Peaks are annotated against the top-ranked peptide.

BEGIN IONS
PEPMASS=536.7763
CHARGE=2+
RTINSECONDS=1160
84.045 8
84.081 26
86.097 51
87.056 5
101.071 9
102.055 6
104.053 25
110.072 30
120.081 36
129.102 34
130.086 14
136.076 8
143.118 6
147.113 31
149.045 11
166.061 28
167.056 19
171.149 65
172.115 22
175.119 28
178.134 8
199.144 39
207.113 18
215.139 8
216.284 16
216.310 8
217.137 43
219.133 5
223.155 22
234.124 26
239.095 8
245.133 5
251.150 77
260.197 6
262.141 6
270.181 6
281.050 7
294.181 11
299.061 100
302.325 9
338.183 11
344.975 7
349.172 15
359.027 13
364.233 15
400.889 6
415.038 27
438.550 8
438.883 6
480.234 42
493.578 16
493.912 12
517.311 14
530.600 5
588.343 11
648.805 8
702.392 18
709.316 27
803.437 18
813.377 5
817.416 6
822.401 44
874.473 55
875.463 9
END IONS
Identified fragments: {"y1": 147.113, "y2": 262.141, "y3": 349.172, "y6": 709.316, "y7": 822.401, "y8^2": 480.234, "b2": 251.150, "b3": 364.233, "y1-H2O": 129.102, "y1-NH3": 130.086, "a2": 223.155, "immonium Q-NH3": 84.045, "immonium K-NH3": 84.081, "immonium L/I": 86.097, "immonium Q": 101.071, "immonium M": 104.053, "immonium H": 110.072}
Interpretation: LHLTQMSDK
Match probability: 99%
Next best: nothing close
Modified residues: none | Molecular formula: C45H77N13O15S | Monoisotopic mass: 1071.5383 Da | Error: -0.2 ppm | Backbone bonds with an ion: 6 of 8 | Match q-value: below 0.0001 | Observed mass: 1071.538 Da
Looks chimeric with: VVATNASLAAR, 2+, precursor 536.81. Ions: y1 175.119, b2 199.144, b3 270.181, y5 517.311, y6 588.343, y7 702.392, y8 803.437, y9 874.473

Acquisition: The sample comes from Giardia duodenalis assemblage B. Conditions of this sample: strain: WBC6; material: trophozoites; genotype: wild type (untransfected); medium: modified TYI-S-33. Proteins were subjected to digestion with trypsin. Precursors were fragmented using HCD; instrument: Q Exactive HF.